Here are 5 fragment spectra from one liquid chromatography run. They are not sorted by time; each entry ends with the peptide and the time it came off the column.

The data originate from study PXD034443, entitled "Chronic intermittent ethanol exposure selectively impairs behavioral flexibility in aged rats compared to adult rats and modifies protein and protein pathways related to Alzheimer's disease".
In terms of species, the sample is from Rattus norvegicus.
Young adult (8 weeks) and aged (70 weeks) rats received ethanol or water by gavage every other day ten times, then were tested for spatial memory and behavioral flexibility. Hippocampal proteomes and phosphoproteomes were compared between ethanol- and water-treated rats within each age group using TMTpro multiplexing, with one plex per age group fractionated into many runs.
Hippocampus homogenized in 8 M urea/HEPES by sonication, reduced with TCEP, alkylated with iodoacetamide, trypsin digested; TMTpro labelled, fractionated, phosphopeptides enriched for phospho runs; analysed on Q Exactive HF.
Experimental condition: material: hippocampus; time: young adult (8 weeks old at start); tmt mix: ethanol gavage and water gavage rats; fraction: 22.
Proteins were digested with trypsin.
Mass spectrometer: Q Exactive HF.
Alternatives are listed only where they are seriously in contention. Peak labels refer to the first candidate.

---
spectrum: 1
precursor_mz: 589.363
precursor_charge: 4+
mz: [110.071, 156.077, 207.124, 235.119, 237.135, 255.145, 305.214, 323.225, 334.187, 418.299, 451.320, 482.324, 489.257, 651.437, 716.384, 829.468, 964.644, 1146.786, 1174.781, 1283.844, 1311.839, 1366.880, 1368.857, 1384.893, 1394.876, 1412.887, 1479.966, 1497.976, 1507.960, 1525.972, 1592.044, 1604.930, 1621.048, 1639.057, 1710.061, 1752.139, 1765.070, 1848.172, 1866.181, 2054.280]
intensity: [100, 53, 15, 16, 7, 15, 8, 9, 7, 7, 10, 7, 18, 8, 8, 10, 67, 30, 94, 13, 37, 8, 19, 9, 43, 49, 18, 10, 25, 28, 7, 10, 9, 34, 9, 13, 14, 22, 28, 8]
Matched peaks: 156.077 is y(1); 255.145 is y(2); 489.257 is y(4); 716.384 is y(6); 829.468 is y(7); 418.299 is b(1); 964.644 is b(3); 1174.781 is b(5); 1311.839 is b(6); 1412.887 is b(7); 1525.972 is b(8); 1639.057 is b(9); 1752.139 is b(10); 1866.181 is b(11); 237.135 is y(2)-H2O; 1394.876 is b(7)-H2O; 1507.960 is b(8)-H2O; 1621.048 is b(9)-H2O; 1848.172 is b(11)-H2O; 1146.786 is a(5); 1283.844 is a(6); 1384.893 is a(7); 1497.976 is a(8); 207.124 is PH-CO internal; 235.119 is PH internal; 334.187 is PHV internal; 110.071 is imm(H); 305.214 is cleaved tag
ID: [TMTpro]-INK[TMTpro]PIHTIILNPHVH (prob. 0.99)
RT: 50.6 min

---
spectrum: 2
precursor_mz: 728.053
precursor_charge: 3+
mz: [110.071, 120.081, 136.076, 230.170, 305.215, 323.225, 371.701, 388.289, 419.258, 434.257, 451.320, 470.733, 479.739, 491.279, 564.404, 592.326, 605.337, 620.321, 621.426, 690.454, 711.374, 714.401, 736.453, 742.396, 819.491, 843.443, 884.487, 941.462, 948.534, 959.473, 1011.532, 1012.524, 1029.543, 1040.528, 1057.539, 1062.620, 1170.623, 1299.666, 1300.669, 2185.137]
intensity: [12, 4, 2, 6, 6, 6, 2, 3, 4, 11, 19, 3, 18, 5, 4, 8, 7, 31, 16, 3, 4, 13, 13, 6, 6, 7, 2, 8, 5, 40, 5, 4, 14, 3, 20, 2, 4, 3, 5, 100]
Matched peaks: 451.320 is y(1); 564.404 is y(2); 621.426 is y(3); 736.453 is y(4); 1012.524 is y(6); 419.258 is b(1); 605.337 is b(2); 742.396 is b(3); 371.701 is b(3)(2+); 843.443 is b(4); 479.739 is b(5)(2+); 1057.539 is b(6); 1170.623 is b(7); 1299.666 is b(8); 819.491 is y(5)-CH4SO; 948.534 is y(6)-CH4SO; 470.733 is b(5)-H2O(2+); 714.401 is a(3); 1029.543 is a(6); 110.071 is imm(H); 305.215 is cleaved tag; 1300.669 is b(8) M+1
ID: [TMTpro]-NWHTDVIEM[Oxidation]N[Deamidated]GIK[TMTpro] (prob. 0.99)
RT: 57.2 min

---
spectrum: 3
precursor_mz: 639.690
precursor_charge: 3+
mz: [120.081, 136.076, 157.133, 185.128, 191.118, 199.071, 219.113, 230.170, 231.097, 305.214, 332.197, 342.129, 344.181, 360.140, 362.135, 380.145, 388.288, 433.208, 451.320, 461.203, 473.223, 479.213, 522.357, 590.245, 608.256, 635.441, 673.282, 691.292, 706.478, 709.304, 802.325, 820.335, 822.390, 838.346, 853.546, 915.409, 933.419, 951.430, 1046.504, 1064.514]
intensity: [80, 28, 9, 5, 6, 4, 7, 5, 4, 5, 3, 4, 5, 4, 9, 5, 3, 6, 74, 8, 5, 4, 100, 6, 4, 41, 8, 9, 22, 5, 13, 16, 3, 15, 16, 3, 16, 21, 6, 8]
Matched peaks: 451.320 is y(1); 522.357 is y(2); 635.441 is y(3); 706.478 is y(4); 853.546 is y(5); 380.145 is b(3); 479.213 is b(4); 608.256 is b(5); 709.304 is b(6); 838.346 is b(7); 951.430 is b(8); 1064.514 is b(9); 199.071 is b(2)-H2O; 362.135 is b(3)-H2O; 461.203 is b(4)-H2O; 590.245 is b(5)-H2O; 691.292 is b(6)-H2O; 820.335 is b(7)-H2O; 933.419 is b(8)-H2O; 1046.504 is b(9)-H2O; 157.133 is AL-CO internal; 185.128 is AL internal; 191.118 is FA-CO internal; 219.113 is FA internal; 231.097 is ET internal; 332.197 is IFA internal; 342.129 is ETE-H2O internal; 344.181 is TEL internal; 360.140 is ETE internal; 473.223 is ETEL internal; 120.081 is imm(F); 136.076 is imm(Y); 305.214 is cleaved tag
ID: ESYVETELIFALAK[TMTpro] (prob. 0.99)
RT: 97.0 min

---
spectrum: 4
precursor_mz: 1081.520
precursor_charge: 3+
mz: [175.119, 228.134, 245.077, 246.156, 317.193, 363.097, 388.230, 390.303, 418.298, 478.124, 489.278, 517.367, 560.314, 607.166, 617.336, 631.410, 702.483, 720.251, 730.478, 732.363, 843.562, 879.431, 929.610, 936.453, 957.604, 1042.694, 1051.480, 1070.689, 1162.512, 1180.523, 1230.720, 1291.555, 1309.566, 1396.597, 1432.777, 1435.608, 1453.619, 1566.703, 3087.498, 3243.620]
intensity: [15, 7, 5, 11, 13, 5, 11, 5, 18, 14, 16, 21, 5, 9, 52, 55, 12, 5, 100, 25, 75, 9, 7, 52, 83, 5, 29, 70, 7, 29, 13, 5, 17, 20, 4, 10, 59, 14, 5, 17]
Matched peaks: 175.119 is y(1); 246.156 is y(2); 317.193 is y(3); 388.230 is y(4); 489.278 is y(5); 560.314 is y(6); 617.336 is y(7); 732.363 is y(8); 879.431 is y(9); 936.453 is y(10); 1051.480 is y(11); 1180.523 is y(12); 1309.566 is y(13); 1396.597 is y(14); 1453.619 is y(15); 1566.703 is y(16); 418.298 is b(1); 517.367 is b(2); 631.410 is b(3); 730.478 is b(4); 843.562 is b(5); 957.604 is b(6); 1070.689 is b(7); 1230.720 is b(8); 1432.777 is b(10); 1162.512 is y(12)-H2O; 1291.555 is y(13)-H2O; 1435.608 is y(15)-H2O; 390.303 is a(1); 702.483 is a(4); 929.610 is a(6); 1042.694 is a(7); 228.134 is LN internal; 245.077 is DE internal; 363.097 is C[Carbamidomethyl]SD internal; 478.124 is C[Carbamidomethyl]SDD internal
ID: [TMTpro]-LVNVLNIC[Carbamidomethyl]SDDELGSEEDGFDGATAAAR (prob. 0.99)
RT: 93.4 min

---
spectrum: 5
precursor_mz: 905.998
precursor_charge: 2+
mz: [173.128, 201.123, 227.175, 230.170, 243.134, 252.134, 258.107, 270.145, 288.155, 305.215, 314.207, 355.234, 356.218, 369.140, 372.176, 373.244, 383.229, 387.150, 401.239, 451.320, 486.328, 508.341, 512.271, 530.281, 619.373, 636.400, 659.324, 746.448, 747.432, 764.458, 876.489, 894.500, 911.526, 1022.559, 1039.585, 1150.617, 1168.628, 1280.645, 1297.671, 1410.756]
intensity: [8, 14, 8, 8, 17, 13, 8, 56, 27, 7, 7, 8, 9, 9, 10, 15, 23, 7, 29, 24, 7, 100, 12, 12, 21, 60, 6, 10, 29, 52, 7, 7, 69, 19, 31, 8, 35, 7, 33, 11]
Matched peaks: 451.320 is y(1); 508.341 is y(2); 636.400 is y(3); 764.458 is y(4); 911.526 is y(5); 1039.585 is y(6); 1168.628 is y(7); 1297.671 is y(8); 1410.756 is y(9); 201.123 is b(2); 288.155 is b(3); 401.239 is b(4); 619.373 is y(3)-NH3; 746.448 is y(4)-H2O; 747.432 is y(4)-NH3; 894.500 is y(5)-NH3; 1022.559 is y(6)-NH3; 1150.617 is y(7)-H2O; 1280.645 is y(8)-NH3; 270.145 is b(3)-H2O; 383.229 is b(4)-H2O; 173.128 is a(2); 373.244 is a(4); 227.175 is LL internal; 243.134 is LE internal; 258.107 is EQ internal; 314.207 is SLL internal; 356.218 is LLE internal; 369.140 is EEQ-H2O internal; 372.176 is LEE internal; 387.150 is EEQ internal; 305.215 is cleaved tag
ID: ISSLLEEQFQQGK[TMTpro] (prob. 0.99)
RT: 63.3 min